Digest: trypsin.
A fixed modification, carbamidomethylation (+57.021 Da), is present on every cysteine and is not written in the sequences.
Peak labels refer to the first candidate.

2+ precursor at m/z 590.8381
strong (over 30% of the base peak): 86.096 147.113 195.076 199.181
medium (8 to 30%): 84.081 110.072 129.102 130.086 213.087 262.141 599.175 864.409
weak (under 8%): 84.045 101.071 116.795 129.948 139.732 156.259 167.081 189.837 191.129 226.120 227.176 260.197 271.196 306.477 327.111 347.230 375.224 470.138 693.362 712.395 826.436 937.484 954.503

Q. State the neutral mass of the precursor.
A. Using (m/z − 1.00728) × 2, the mass is 1179.662 Da.

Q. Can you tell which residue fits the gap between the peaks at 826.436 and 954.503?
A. It works out to 128.067, which fits glutamine (Q) (residue mass 128.059).

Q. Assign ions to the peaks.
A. y1 = 147.113, y2 = 262.141, y3 = 375.224, y6 = 712.395, y7 = 826.436, y8 = 954.503, b2 = 227.176, b6 = 693.362, y1-H2O = 129.102, y1-NH3 = 130.086, y8-NH3 = 937.484, a2 = 199.181, imm Q-NH3 = 84.045, imm K-NH3 = 84.081, imm L/I = 86.096, imm Q = 101.071, imm H = 110.072

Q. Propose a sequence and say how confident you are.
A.
1. IIQNHSIIDK - secure

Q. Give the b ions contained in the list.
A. b2 and b6.

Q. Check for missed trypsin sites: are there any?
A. It has none.